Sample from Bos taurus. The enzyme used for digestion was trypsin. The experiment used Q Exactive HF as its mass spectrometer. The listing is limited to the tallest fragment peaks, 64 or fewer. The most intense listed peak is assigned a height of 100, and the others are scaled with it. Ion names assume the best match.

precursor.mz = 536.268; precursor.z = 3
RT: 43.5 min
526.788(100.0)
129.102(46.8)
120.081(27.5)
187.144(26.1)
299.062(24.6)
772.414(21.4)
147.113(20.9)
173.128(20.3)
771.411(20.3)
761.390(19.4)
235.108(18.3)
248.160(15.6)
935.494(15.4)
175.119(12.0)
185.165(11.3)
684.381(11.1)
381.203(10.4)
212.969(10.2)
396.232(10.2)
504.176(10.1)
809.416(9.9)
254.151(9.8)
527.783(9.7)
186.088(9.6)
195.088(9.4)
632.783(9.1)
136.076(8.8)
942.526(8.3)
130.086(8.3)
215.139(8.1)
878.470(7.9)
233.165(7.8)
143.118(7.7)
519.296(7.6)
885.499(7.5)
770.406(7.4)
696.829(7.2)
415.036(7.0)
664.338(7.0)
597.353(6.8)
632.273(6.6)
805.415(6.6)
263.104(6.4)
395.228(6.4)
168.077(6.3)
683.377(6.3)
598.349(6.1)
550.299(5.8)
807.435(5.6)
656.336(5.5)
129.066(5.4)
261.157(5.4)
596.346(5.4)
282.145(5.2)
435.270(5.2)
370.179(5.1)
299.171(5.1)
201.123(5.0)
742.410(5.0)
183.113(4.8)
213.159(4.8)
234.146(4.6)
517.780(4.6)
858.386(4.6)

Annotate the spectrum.
y1	175.119
y3	435.270
y4	550.299
y5	664.338
y6	761.390
y6++	381.203
y11++	632.783
y12++	696.829
b2	215.139
a2	187.144
immonium F	120.081

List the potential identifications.
TLKPGSM(ox)DPNDFLR (confident)

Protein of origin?
Tyrosine-protein kinase (FRK, E1BPI3), residues 273 to 286.

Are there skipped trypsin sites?
It has none.

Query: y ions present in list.
y1, y3, y4, y5, y6, y11 and y12.